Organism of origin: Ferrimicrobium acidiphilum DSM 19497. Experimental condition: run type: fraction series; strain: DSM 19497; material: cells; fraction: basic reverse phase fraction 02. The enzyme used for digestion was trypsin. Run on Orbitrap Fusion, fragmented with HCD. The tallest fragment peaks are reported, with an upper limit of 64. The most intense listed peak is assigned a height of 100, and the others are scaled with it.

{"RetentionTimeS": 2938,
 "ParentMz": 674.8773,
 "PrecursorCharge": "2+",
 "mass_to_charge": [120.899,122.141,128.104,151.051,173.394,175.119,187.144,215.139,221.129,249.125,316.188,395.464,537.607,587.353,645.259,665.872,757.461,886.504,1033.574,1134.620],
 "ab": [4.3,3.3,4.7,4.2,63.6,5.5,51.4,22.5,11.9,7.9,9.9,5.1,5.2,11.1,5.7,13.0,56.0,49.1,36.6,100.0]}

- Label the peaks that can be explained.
  y(1) 175.119
a(2) 187.144
b(2) 215.139
int. TF-CO 221.129
int. TF 249.125
b(3) 316.188
y(5) 587.353
p-H2O++ 665.872
y(7) 757.461
y(8) 886.504
y(9) 1033.574
y(10) 1134.620

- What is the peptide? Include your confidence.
  1. TITFEGLDALLR (confident)

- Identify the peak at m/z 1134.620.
  m/z 1134.620 = y(10); the last 10 residues (TFEGLDALLR), charge 1+.

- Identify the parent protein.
  Phosphorylated carbohydrates phosphatase (FEAC_25140, A0A0D8FU21), residues 120 to 131.

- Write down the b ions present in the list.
  b2 and b3.